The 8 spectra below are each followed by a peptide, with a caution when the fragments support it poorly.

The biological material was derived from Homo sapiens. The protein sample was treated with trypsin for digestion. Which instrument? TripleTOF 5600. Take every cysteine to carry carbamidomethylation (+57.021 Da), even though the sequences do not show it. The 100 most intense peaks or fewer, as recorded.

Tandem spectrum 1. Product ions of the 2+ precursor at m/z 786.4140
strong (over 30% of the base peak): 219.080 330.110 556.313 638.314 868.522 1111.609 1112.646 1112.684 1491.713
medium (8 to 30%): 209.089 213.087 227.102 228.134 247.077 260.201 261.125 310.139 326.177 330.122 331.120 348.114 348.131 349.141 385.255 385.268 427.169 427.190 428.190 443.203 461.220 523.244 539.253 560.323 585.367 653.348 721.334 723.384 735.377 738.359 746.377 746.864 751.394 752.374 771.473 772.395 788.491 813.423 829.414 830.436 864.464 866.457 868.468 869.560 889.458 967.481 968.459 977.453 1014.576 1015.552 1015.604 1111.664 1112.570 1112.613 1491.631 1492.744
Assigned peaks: no assignments
Sequence: unidentified

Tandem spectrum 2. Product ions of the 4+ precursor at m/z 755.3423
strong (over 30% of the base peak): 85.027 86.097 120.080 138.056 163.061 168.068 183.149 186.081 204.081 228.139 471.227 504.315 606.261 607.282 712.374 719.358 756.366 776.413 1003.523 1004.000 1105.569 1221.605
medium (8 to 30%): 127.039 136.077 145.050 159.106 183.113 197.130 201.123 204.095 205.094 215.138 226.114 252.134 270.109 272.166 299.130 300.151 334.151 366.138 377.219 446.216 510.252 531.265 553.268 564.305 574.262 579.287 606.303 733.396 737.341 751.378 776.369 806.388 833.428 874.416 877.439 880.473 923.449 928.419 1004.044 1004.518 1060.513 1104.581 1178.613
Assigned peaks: no assignments
Sequence: none found

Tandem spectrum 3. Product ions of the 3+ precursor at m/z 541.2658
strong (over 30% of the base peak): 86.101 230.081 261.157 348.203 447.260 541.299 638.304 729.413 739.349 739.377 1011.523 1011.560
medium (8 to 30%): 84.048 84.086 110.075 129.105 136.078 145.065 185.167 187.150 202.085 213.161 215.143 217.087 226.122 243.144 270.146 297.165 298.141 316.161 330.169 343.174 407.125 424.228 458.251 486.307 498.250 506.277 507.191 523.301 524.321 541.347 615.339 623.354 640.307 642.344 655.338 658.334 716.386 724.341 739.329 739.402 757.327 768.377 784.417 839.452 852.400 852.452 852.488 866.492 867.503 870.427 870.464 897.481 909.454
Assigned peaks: no assignments
Sequence: unidentified

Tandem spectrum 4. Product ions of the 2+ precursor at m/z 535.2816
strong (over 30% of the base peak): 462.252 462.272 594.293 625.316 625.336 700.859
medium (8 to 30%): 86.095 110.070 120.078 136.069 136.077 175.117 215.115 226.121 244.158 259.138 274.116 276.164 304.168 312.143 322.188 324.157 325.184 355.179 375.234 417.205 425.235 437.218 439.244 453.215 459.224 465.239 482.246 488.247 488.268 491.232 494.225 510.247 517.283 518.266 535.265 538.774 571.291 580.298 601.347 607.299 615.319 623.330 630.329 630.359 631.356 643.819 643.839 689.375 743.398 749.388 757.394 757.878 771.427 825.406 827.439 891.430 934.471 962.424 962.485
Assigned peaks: no assignments
Sequence: unassigned

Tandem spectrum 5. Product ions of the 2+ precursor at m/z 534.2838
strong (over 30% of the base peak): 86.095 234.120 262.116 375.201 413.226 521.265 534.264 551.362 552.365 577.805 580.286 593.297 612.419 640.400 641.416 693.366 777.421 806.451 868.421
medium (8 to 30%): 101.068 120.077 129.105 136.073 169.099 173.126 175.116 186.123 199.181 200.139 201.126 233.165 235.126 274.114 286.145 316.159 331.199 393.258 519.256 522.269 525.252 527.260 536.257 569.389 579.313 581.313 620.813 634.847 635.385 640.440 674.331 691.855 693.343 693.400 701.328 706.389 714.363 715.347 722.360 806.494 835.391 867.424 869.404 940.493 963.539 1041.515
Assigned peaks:
y1	175.116
y4	580.286
y5	693.366
y6	806.451
b2	262.116
b3	375.201
y2-NH3	286.145
a2	234.120
int LYNQ	519.256
Imm-L/I	86.095
Imm-Y	136.073
a2+i	235.126
Sequence: NFLLYNQR [about even, 60%]; alternatively none of these [about even, 40%]

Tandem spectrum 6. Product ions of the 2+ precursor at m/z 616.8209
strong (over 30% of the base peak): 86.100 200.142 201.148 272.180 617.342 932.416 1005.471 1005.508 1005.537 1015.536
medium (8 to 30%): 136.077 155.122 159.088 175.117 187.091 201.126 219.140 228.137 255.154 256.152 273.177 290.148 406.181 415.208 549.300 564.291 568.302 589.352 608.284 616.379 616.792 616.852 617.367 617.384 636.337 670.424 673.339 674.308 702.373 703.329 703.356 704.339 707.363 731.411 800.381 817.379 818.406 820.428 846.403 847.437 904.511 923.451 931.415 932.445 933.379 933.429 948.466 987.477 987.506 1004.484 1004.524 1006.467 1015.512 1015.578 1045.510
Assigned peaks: no assignments
Sequence: no peptide assigned

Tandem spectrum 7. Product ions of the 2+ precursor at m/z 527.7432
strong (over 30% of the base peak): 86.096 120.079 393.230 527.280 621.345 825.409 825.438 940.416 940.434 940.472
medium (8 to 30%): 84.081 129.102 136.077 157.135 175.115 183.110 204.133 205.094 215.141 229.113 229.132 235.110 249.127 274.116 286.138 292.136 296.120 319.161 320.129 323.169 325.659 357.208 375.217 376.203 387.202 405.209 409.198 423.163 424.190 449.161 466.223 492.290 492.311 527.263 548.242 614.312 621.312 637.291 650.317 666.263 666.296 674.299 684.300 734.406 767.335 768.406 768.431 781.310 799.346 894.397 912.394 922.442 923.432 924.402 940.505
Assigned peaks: no assignments
Sequence: unidentified

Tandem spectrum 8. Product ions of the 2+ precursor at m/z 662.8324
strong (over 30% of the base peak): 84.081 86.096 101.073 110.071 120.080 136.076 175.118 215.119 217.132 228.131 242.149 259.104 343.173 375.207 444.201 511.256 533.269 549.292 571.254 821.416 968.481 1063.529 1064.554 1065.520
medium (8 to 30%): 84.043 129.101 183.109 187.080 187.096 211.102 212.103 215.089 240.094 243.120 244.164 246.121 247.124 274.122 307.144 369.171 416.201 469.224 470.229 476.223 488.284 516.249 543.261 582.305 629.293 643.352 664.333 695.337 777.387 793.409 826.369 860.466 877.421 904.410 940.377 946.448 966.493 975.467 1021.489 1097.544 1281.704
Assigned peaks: no assignments
Sequence: unknown